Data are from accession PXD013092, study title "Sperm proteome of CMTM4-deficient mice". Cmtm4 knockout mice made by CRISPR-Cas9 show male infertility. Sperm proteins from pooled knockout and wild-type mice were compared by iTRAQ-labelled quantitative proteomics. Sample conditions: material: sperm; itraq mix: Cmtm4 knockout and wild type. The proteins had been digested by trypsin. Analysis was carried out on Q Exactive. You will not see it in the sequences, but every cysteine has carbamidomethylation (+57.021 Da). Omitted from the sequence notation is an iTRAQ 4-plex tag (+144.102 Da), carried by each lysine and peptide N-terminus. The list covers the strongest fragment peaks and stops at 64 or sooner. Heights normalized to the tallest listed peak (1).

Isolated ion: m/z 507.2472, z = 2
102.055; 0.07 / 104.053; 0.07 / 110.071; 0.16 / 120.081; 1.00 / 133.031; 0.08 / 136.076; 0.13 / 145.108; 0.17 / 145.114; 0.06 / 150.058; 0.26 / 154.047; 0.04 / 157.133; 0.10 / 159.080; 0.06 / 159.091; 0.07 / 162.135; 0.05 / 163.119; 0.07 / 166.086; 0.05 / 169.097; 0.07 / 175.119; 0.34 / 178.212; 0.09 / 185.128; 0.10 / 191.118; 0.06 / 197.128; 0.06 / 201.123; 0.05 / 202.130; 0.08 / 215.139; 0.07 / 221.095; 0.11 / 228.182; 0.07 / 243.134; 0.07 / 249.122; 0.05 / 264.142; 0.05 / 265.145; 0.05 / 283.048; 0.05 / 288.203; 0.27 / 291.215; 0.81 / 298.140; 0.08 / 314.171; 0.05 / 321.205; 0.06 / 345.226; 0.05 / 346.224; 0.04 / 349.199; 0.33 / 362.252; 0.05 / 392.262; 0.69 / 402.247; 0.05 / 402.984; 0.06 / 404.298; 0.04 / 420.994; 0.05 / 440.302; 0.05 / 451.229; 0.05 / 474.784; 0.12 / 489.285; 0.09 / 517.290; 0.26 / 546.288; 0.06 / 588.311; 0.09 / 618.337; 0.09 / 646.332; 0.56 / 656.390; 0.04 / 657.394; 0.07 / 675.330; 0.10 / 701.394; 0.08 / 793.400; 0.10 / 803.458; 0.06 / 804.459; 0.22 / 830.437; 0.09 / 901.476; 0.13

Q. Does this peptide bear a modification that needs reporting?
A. The answer is no.

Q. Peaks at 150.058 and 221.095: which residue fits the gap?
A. The gap equals 71.037 and corresponds to alanine (A), which has a residue mass of 71.037.

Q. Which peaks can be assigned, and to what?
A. y1 +M 150.058, y2 +A 221.095, b1 +G 202.130, b2 +F 349.199, b4 +PA 517.290, b5 +E 646.332, b6 +F 793.400, a2 321.205, a5 618.337, internal-PAE 298.140, Imm-E 102.055, Imm-M 104.053, Imm-F 120.081, intact tag 145.108

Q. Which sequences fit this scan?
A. GFPAEFAM
Certainty: very strong

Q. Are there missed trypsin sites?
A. Zero.

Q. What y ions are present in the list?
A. y1 and y2.

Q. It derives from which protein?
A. Casein kinase I isoform alpha (Csnk1a1, Q8BK63), residues 251 to 258.

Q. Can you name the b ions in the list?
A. b1, b2, b4, b5 and b6.